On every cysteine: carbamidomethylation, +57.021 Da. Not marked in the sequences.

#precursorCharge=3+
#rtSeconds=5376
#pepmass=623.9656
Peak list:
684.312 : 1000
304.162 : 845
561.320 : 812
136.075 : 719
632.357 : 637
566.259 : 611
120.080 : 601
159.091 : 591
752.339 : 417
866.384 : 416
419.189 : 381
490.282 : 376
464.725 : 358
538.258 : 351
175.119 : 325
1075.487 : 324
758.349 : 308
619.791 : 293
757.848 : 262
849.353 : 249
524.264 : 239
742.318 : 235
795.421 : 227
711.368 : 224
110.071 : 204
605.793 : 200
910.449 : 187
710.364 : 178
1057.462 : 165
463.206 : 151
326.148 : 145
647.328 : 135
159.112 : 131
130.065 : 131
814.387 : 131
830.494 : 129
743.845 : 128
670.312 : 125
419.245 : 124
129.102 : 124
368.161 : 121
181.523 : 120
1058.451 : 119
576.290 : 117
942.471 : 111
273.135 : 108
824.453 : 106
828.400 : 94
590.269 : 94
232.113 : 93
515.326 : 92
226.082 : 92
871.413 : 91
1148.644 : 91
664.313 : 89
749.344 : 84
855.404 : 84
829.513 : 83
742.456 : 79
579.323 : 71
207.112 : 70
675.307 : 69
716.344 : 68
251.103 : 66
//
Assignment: ENSKWDLSDYAAAMLR [probable, 90%]
Molecular formula: C81H124N22O27S; Monoisotopic mass: 1868.8727 Da; Share of listed intensity explained: 30%; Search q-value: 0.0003; From protein: Helicase associated domain (Ha2) protein (TGME49_318440, A0A125YMN8); Species: Toxoplasma gondii; Observed mass: 1868.875 Da
Annotated peaks: 175.119 is y1 | 419.245 is y3 | 490.282 is y4 | 561.320 is y5 | 632.357 is y6 | 795.421 is y7 | 910.449 is y8 | 226.082 is b2-H2O | 742.318 is b6-H2O | 855.404 is b7-H2O | 1057.462 is b9-H2O | 1058.451 is b9-NH3 | 136.075 is imm(Y) | 159.091 is imm(W)

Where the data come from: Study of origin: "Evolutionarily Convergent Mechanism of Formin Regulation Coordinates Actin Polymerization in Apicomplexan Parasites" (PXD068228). The sample comes from Toxoplasma gondii ME49. The sample: strain: ME49; extract: in-gel tryptic digest. Enzymatic digestion was performed using trypsin. Acquired on Orbitrap Eclipse.